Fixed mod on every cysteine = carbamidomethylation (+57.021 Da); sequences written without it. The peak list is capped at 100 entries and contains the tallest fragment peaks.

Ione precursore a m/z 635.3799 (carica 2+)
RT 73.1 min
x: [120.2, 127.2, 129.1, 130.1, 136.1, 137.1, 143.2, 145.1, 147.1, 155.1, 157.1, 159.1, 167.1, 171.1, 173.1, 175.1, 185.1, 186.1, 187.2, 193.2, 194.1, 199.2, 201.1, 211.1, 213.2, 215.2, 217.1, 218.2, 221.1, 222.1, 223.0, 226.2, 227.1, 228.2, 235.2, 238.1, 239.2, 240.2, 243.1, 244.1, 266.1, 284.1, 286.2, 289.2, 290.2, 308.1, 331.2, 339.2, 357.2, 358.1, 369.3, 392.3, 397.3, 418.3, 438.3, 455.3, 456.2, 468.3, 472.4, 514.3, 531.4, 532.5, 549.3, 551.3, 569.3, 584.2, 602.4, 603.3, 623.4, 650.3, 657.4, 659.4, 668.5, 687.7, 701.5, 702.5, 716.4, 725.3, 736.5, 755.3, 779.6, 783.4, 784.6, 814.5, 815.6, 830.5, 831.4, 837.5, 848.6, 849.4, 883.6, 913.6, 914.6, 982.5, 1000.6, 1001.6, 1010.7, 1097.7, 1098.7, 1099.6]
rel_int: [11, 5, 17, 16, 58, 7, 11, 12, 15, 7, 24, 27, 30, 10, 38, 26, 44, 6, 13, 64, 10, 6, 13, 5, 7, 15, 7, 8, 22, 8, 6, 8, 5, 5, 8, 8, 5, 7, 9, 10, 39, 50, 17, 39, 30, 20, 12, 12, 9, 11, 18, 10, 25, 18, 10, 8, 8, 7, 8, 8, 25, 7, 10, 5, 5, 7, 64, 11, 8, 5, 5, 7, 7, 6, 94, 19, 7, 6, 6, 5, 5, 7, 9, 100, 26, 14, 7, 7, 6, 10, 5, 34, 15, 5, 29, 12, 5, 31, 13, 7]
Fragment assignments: [(175.1, "y1"), (331.2, "y3"), (418.3, "y4"), (531.4, "y5"), (602.4, "y6"), (701.5, "y7"), (814.5, "y8"), (913.6, "y9"), (1000.6, "y10"), (1097.7, "y11"), (549.3, "y11(2+)"), (173.1, "b2"), (357.2, "b4"), (456.2, "b5"), (569.3, "b6"), (668.5, "b7"), (157.1, "y1-H2O"), (514.3, "y5-NH3"), (982.5, "y10-H2O"), (155.1, "b2-H2O"), (339.2, "b4-H2O"), (438.3, "b5-H2O"), (551.3, "b6-H2O"), (145.1, "a2"), (532.5, "y5 13C"), (603.3, "y6 13C"), (702.5, "y7 13C"), (815.6, "y8 13C"), (914.6, "y9 13C"), (1001.6, "y10 13C"), (1098.7, "y11 13C")]
Best candidate: ATPSVIVALSGVR, confident
Molecular formula: C56H100N16O17
Theoretical neutral mass: 1268.7452 Da
Explained intensity: 43%
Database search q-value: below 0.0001
Protein match: Uncharacterized protein MSMEG_6518/MSMEI_6344 (MSMEG_6518, A0R6E3)
Residues: 44-56
Taxon: Mycolicibacterium smegmatis
Precursor neutral mass: 1268.745 Da

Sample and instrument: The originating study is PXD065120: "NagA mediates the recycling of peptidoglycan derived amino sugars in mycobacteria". Taxon: Mycolicibacterium smegmatis. Whole-cell proteomics of Mycobacterium smegmatis wild type and a nagA deletion mutant grown in 7H9 medium to mid-exponential phase. The study asks how loss of the GlcNAc-6-P deacetylase NagA changes cell wall related protein abundance. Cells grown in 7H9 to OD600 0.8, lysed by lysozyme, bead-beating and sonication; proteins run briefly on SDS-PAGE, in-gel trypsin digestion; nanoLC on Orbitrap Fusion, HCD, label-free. The sample: material: whole cells; medium: Middlebrook 7H9; time: mid-exponential phase (OD600 0.8); genotype: wild type. Protein digestion was performed with trypsin. The mass spectrometer used for acquisition was Orbitrap Fusion. MS2 resolution: low (0.5 m/z tolerance).